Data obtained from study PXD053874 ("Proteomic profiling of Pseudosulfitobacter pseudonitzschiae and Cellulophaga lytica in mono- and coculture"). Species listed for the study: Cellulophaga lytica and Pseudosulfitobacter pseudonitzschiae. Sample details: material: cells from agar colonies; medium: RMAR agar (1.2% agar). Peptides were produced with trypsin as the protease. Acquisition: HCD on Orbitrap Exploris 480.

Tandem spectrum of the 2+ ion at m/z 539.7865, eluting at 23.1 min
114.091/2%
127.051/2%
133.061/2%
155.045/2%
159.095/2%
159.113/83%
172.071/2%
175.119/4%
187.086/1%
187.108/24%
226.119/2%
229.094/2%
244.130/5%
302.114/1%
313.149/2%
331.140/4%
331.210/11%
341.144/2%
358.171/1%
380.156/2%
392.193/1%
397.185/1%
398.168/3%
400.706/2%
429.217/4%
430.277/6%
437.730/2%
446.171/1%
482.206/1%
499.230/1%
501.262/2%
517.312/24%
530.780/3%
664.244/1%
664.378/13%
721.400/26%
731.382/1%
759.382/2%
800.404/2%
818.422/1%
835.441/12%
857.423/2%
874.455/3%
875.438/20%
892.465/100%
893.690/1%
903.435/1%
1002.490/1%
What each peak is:
175.119	y1
331.210	y3
430.277	y4
517.312	y5
664.378	y6
721.400	y7
835.441	y8
892.465	y9
187.108	b2
244.130	b3
358.171	b4
818.422	y8-NH3
874.455	y9-H2O
875.438	y9-NH3
437.730	y9-H2O 2+
226.119	b3-H2O
341.144	b4-NH3
397.185	b5-H2O
398.168	b5-NH3
159.113	a2
530.780	precursor-H2O 2+
172.071	int GN
229.094	int GNG
Plausible peptides: {"SVGNGFSVGVR": "99%"}
Modified residues: none | Calculated monoisotopic mass: 1077.5567 Da | Precursor mass error: +1.6 ppm | Bonds covered: 8 of 10 | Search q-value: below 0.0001 | From protein: OmpA/MotB domain protein (Celly_1243, F0RGP2) | Taxon: Cellulophaga lytica